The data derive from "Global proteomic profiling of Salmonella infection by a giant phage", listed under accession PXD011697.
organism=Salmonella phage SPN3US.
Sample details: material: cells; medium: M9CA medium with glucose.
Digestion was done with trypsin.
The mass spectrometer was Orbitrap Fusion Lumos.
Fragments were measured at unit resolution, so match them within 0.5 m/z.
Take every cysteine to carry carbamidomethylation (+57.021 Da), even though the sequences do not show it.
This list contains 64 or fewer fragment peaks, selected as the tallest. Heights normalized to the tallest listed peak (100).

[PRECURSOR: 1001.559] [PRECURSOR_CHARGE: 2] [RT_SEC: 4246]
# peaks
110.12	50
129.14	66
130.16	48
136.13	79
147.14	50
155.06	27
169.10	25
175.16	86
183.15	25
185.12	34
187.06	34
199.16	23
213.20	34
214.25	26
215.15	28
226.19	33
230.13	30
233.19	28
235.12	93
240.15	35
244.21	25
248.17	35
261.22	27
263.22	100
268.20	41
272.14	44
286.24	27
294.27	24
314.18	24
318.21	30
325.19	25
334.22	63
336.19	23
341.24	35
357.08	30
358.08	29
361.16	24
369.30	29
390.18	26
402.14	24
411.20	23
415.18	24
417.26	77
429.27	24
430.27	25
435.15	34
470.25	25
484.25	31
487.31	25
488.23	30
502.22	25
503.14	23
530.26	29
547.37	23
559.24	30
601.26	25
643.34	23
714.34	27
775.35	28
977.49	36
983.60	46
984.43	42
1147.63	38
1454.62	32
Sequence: VYATIGSYGIYRPLSITK
Certainty: confident, 99%
Modified residues: none
Theoretical neutral mass: 2001.0935 Da
Explained intensity: 34%
Bond coverage: 9 of 17
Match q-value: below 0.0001
What each peak is:
129.14,y_1-H2O
136.13,imm. Y
147.14,y_1
235.12,a_2
248.17,y_2
263.22,b_2
334.22,b_3
361.16,y_3
417.26,b_4-H2O
430.27,y_4-H2O
435.15,b_4
530.26,b_5-H2O
977.49,y_8
1147.63,y_10
1454.62,y_13